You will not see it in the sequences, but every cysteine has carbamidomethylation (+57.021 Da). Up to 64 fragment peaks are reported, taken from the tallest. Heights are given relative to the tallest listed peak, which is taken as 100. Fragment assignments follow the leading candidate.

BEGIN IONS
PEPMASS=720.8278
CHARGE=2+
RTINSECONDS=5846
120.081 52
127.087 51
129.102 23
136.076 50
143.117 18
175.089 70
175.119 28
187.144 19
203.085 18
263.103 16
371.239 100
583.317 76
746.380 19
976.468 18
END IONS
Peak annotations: 175.119 = y1 +R, 371.239 = y3 +PV, 583.317 = y5 +PD, 746.380 = y6 +Y, 976.468 = y8 +ET, 203.085 = b2 +AM, 175.089 = a2, 263.103 = FD internal, 120.081 = imm. F, 136.076 = imm. Y
Candidate: AMFDETYPDPVR
How sure: very high, 99%
Other candidates: none found
Taxon: Caenorhabditis elegans
Observed mass: 1439.641 Da

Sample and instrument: Species of origin: Caenorhabditis elegans. Recorded for this sample: material: whole animals, neuronal proteins labelled by TurboID; genotype: pan-neuronal pkc-1(A160E) gain of function; pan-neuronal TurboID; time: young adult; extract: streptavidin-enriched proteins, total peptides. The sample was digested using trypsin. The instrument was Q Exactive HF, and the fragmentation method was HCD.